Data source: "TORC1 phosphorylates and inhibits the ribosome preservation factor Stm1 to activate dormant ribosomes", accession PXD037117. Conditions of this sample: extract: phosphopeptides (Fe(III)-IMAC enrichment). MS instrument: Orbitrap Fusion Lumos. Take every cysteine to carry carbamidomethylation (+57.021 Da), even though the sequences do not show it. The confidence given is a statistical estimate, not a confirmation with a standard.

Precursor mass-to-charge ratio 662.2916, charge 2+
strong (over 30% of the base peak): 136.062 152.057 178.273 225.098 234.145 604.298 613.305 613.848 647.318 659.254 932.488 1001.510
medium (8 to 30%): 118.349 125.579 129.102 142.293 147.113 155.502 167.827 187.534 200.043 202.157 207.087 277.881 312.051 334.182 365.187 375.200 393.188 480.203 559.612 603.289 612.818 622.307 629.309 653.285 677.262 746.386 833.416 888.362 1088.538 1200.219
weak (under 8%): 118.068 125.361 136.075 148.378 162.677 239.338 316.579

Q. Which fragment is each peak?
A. 129.102 y1-H2O, 147.113 y1, 207.087 b2-H2O, 225.098 b2, 234.145 y2, 365.187 y3, 393.188 b4-H3PO4, 480.203 b9++, 613.305 precursor-H3PO4++, 629.309 y6-H2O, 647.318 y6, 653.285 precursor-H2O++, 659.254 b6-H2O, 677.262 b6, 746.386 y7, 833.416 y8, 888.362 b8, 932.488 y9, 1001.510 y10-H3PO4, 1088.538 y11-H3PO4

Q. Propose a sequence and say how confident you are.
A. HSS[Phospho]VSVPNAMSK (confidence 95%)

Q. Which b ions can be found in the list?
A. b2, b6, b8 and b9.

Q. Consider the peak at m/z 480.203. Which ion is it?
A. Peak m/z 480.203 -> b9++: the first 9 residues (HSSVSVPNA), charge 2+.

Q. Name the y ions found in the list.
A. y1, y2, y3, y6, y7, y8 and y9.

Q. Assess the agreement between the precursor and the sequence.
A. The m/z should be 662.2918 in theory, so the error is -0.3 ppm.